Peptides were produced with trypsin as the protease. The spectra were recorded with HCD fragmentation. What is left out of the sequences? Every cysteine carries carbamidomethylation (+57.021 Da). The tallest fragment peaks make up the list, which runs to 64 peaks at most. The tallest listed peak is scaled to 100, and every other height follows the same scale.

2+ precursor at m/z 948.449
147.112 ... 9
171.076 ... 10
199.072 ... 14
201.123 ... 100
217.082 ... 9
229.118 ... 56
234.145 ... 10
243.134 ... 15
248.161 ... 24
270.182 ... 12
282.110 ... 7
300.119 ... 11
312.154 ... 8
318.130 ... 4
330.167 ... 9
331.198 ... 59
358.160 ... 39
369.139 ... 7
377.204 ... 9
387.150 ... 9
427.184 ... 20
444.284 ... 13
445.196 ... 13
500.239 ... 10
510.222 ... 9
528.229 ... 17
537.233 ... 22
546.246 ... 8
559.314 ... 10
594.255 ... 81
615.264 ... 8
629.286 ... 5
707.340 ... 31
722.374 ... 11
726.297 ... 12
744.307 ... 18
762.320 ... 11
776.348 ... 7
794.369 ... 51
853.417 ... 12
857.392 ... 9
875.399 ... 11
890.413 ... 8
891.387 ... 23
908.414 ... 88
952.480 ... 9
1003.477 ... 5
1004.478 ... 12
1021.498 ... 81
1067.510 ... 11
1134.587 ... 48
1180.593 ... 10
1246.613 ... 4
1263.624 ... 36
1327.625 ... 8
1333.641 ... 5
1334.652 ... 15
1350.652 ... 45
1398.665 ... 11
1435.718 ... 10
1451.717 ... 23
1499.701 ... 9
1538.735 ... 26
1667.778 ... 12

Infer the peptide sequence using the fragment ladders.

Precursor m/z 948.449, charge 2+, neutral mass 1894.883 Da.

In the y series, reading runs from the C-terminus and begins at water plus a proton (19.018):
y1 147.112: +128.094 = K
y2 248.161: +101.049 = T
y3 377.204: +129.043 = E
y4 537.233: +160.029 = C(+57.02)
y5 594.255: +57.022 = G
y6 707.340: +113.085 = L/I
y7 794.369: +87.029 = S
y8 908.414: +114.045 = N
y9 1021.498: +113.084 = L/I
y10 1134.587: +113.089 = L/I
y11 1263.624: +129.037 = E
y12 1350.652: +87.028 = S
y13 1451.717: +101.065 = T
y14 1538.735: +87.018 = S
y15 1667.778: +129.043 = E
Mass difference, last y ion to MH+: 228.11 = a gap that may be D + L/I, or E + V, or M + P (this step gives no order)

b series, read from the N-terminus, starting from a proton (1.007):
b2 229.118: +228.111 = a gap that may be D + L/I, or E + V, or M + P (this step gives no order)
b3 358.160: +129.042 = E
b4 445.196: +87.036 = S
b(n) 762.320: +317.124 = a gap that may be M + W (this step gives no order)
b(n) 875.399: +113.079 = L/I

What the steps support is {228.111}ESTSELLNSLGCETK; they leave the rest open. L is written for L/I.

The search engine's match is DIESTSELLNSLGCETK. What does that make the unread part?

228.111: DI, 228.111 by calculation
The peptide's calculated mass is 1894.883 Da.

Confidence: 99%
Peaks accounted for:
201.123	a(2)+
908.414	y(8)+
594.255	y(5)+
1021.498	y(9)+
229.118	b(2)+
794.369	y(7)+
1134.587	y(10)+
1350.652	y(12)+
358.160	b(3)+
1263.624	y(11)+
707.340	y(6)+
1538.735	y(14)+
248.161	y(2)+
1451.717	y(13)+
891.387	y(8)-NH3+
537.233	y(4)+
427.184	b(4)-H2O+
744.307	b(7)-H2O+
528.229	b(5)-H2O+
243.134	internal IE
199.072	internal ES-H2O
445.196	b(4)+
1004.478	y(9)-NH3+
1667.778	y(15)+
300.119	internal EST-H2O
875.399	b(8)+
762.320	b(7)+
857.392	b(8)-H2O+
377.204	y(3)+
217.082	internal ES
147.112	y(1)+
330.167	a(3)+
615.264	b(6)-H2O+
1333.641	y(12)-NH3+
318.130	internal EST